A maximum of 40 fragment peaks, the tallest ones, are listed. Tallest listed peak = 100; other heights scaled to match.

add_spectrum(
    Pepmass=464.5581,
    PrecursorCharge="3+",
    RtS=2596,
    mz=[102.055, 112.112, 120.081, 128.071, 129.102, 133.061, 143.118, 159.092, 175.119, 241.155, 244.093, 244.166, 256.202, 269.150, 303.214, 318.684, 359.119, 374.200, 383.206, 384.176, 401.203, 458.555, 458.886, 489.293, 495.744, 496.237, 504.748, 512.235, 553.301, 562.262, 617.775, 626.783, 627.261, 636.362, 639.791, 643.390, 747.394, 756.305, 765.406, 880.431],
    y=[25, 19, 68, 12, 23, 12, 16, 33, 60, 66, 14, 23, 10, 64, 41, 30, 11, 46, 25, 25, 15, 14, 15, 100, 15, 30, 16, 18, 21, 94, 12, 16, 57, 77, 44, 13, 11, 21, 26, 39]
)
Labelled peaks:
175.12 y1 +R
303.21 y2 +K
489.29 y3 +W
636.36 y4 +F
318.68 y4^2+
765.41 y5 +E
383.21 y5^2+
880.43 y6 +D
504.75 y7^2+ +Q
562.26 y8^2+ +D
626.78 y9^2+ +E
269.15 b2 +(+26.02)-IE
384.18 b3 +D
512.24 b4 +Q
627.26 b5 +D
756.31 b6 +E
747.39 y5-H2O
374.20 y5-H2O^2+
495.74 y7-H2O^2+
496.24 y7-NH3^2+
617.78 y9-H2O^2+
112.11 a1
241.16 a2
458.56 parent-H2O^3+
458.89 parent-NH3^3+
244.09 int(DQ)
359.12 int(DQD)
102.06 imm. E
120.08 imm. F
159.09 imm. W
Best match: (+26.02)-IEDQDEFWKR
How sure: 85%
Close rivals: something else - 15%
Mods: an acetaldehyde adduct on the N-terminus; Mass error: +0.5 ppm; Explained intensity: 85%; Bonds covered: 9 of 9; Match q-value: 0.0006; Species: Caenorhabditis elegans

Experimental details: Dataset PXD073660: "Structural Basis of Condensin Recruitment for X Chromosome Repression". The sample originates from Caenorhabditis elegans. Sample conditions: treatment: BS3 cross-linking; dose: 0.5 mM BS3; extract: in-gel trypsin digest of cross-linked bands. Enzyme: trypsin. The instrument was Orbitrap Ascend.